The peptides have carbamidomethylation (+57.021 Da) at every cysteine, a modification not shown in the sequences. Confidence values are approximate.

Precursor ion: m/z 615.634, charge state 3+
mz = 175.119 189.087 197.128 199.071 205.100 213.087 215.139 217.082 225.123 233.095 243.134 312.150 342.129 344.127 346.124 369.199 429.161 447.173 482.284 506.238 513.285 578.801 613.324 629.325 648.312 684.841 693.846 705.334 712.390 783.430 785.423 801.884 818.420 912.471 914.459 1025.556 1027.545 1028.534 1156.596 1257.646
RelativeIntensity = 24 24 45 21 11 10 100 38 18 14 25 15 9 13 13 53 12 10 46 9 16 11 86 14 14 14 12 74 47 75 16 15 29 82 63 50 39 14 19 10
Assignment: ELSEETMLEAVMLGHR
Reliability: secure, 99%
Next best: none
Modifications: none
Calculated monoisotopic mass: 1843.8808 Da
Intensity explained: 70%
Bond coverage: 12 of 15
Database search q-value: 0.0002
Protein match: Polyribonucleotide nucleotidyltransferase (pnp, A0ABX6EIL4)
Neutral mass: 1843.880 Da
Residues the ladder does not order: E1-L2, S3-E4, G14-H15
Ion assignments:
* 175.119 = y1
* 189.087 = int. SE-CO
* 199.071 = int. SE-H2O
* 205.100 = int. TM-CO
* 215.139 = a2
* 217.082 = int. SE
* 225.123 = b2-H2O
* 233.095 = int. TM
* 243.134 = b2
* 346.124 = int. SEE
* 369.199 = y3
* 447.173 = int. SEET
* 482.284 = y4
* 513.285 = y9^2
* 578.801 = y10^2
* 613.324 = y5
* 629.325 = y11^2
* 684.841 = y12-H2O^2
* 693.846 = y12^2
* 712.390 = y6
* 783.430 = y7
* 801.884 = y14^2
* 912.471 = y8
* 1025.556 = y9
* 1156.596 = y10
* 1257.646 = y11

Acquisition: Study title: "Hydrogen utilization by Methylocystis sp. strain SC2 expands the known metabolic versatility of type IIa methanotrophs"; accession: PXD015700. Origin (species): Methylocystis hydrogenophila. Conditions of this sample: strain: SC2; material: cells. Peptides were produced with trypsin as the protease. MS instrument: Q Exactive.